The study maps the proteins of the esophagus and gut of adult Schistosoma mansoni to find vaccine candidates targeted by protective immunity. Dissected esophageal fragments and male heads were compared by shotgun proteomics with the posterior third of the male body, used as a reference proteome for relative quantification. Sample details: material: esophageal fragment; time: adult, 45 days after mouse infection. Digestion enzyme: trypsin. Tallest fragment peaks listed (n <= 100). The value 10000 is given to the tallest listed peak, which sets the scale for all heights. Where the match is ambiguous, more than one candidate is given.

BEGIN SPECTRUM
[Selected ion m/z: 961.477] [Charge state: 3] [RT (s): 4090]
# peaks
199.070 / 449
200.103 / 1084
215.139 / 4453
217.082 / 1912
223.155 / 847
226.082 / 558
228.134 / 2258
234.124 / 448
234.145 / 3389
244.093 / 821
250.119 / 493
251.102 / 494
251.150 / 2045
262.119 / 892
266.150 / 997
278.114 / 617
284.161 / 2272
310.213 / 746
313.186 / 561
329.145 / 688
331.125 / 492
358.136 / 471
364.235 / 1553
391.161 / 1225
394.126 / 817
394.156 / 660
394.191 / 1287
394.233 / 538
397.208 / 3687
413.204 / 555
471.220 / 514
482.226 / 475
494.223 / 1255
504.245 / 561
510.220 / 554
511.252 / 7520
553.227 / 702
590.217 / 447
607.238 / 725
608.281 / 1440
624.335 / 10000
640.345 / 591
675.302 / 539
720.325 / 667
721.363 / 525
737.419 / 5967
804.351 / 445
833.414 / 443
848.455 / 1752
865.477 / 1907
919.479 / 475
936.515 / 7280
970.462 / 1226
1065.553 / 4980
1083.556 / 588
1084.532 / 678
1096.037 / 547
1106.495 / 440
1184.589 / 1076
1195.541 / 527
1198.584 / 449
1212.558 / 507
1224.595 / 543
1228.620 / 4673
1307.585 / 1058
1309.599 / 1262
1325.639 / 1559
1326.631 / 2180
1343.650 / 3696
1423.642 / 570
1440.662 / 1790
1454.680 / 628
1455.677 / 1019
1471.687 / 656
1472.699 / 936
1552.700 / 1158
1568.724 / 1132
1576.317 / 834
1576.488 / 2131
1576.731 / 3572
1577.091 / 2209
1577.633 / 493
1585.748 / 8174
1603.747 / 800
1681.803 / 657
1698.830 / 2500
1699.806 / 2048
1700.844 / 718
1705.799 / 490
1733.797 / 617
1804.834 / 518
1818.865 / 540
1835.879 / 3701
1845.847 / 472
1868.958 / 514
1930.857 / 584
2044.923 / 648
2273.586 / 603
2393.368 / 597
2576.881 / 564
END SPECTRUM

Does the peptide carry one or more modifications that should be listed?
The answer is no.

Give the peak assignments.
y2 234.145
y3 397.208
y4 511.252
y5 624.335
y6 737.419
y7 865.477
y8 936.515
y9 1065.553
y10 1228.620
y11 1343.650
y13 1585.748
y14 1698.830
y15 1835.879
b2 215.139
b10 1184.589
y4-NH3 494.223
y7-NH3 848.455
y8-NH3 919.479
y11-H2O 1325.639
y11-NH3 1326.631
y12-NH3 1454.680
y13-NH3 1568.724
y14-NH3 1681.803
y15-NH3 1818.865
b3-H2O 284.161
b4-H2O 413.204
b6-NH3 675.302
int SE-H2O 199.070
int AQ 200.103
int SE 217.082
int LH-CO 223.155
int EN-H2O 226.082
int IN 228.134
int NF-CO 234.124
int EN 244.093
int NY-CO 250.119
int YS 251.102
int LH 251.150
int NF 262.119
int NY 278.114
int AQI 313.186
int EAQ 329.145
int SEN 331.125
int NQD 358.136
int LLH 364.235
int ENF 391.161
int INQD 471.220
int NFEL 504.245
y12-NH3 isotope 1455.677

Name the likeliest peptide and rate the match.
LTSENFELLHINQDYEAQILNYSK
Confidence: 99%